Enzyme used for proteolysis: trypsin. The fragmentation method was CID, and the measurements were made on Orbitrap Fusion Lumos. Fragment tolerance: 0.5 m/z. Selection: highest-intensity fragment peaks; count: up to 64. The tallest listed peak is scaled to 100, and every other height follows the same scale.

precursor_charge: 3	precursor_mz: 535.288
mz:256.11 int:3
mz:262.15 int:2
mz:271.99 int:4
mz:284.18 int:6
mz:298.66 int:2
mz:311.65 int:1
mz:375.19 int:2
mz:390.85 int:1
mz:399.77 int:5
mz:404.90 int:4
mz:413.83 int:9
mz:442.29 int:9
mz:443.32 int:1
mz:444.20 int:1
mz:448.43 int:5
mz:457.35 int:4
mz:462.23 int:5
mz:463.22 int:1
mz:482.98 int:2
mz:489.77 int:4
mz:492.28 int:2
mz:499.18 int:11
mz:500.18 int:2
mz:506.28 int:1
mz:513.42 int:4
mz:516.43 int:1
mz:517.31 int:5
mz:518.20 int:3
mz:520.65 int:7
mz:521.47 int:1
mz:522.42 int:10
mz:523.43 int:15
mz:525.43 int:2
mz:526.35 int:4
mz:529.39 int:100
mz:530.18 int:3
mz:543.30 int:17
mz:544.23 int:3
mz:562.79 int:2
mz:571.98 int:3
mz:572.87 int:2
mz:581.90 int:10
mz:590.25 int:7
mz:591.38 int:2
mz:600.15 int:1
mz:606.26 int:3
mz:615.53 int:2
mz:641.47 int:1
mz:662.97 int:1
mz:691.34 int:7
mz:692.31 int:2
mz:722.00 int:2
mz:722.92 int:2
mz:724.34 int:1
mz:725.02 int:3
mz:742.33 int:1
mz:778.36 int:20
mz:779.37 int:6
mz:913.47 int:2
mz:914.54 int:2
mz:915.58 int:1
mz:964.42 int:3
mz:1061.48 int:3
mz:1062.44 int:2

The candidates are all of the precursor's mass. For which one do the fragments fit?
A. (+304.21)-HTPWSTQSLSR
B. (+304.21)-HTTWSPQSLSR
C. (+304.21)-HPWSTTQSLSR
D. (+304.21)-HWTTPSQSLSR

A. Counting the matched b and y ions gives 18 for A, 11 for B, 12 for C and 8 for D.

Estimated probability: 99%
Peak identities: 413.83 is b4++ | 442.29 is b1 | 443.32 is b1 iso1 | 457.35 is b5++ | 462.23 is y4 | 463.22 is y4 iso1 | 499.18 is b6-H2O++ or b6-NH3++ | 522.42 is y9-H2O++ | 529.39 is precursor-H2O+++ | 543.30 is b2 | 544.23 is b2 iso1 | 562.79 is b7-H2O++ | 571.98 is b7++ | 581.90 is y10++ | 590.25 is y5 | 591.38 is y5 iso1 | 606.26 is b8-H2O++ | 691.34 is y6 | 692.31 is y6 iso1 | 778.36 is y7 | 779.37 is y7 iso1 | 913.47 is b5 | 914.54 is b5 iso1 | 964.42 is y8 | 1061.48 is y9 | 1062.44 is y9 iso1